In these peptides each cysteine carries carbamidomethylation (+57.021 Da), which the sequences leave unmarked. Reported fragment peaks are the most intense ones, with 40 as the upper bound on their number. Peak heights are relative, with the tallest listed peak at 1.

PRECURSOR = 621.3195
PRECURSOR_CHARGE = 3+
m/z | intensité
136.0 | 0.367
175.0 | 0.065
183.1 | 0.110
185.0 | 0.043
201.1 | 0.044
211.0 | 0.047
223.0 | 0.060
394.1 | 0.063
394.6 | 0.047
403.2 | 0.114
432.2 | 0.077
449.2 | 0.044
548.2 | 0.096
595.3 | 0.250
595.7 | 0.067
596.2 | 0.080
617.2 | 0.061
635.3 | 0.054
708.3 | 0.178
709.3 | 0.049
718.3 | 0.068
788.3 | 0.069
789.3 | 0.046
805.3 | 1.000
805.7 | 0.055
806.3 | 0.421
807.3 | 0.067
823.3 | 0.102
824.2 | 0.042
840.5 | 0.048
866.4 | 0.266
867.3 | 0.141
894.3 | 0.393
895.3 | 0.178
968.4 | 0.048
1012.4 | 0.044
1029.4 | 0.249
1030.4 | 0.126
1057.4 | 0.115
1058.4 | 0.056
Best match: RYEVSTSAYPLYSGLR
Est. probability: 0.99
Could also be: none
PTMs: none; Theoretical neutral mass: 1860.9370 Da; Error: -0.2 ppm; Matched intensity: 71%; Bonds covered: 10 of 15; Taxon: Trichodesmium erythraeum; Observed mass: 1860.937 Da; Residues the ladder does not order: R1-E3, T6-S7, S13-L15
Assigned peaks: imm(Y) at 136.0, y1 at 175.0, y7 2+ or b7-H2O 2+ at 403.2, y4 at 432.2, b3 at 449.2, b4 at 548.2, y5 at 595.3, b5-H2O at 617.2, b5 at 635.3, y6 at 708.3, y6 13C at 709.3, b6-H2O at 718.3, y7 at 805.3, b7 at 823.3, b7 13C at 824.2, a8 at 866.4, b8 at 894.3, b8 13C at 895.3, y8 at 968.4, a9 at 1029.4, b9 at 1057.4, b9 13C at 1058.4

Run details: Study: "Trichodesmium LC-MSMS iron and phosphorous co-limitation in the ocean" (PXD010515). The sample originates from Trichodesmium erythraeum IMS101. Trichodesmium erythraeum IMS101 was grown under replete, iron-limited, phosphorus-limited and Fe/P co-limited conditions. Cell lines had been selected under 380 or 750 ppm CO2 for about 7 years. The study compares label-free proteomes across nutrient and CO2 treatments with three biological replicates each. Sample details: strain: IMS101. For digestion, trypsin was used. Instrument used: Orbitrap Fusion. Low-resolution MS/MS; allow 0.5 m/z on fragment masses.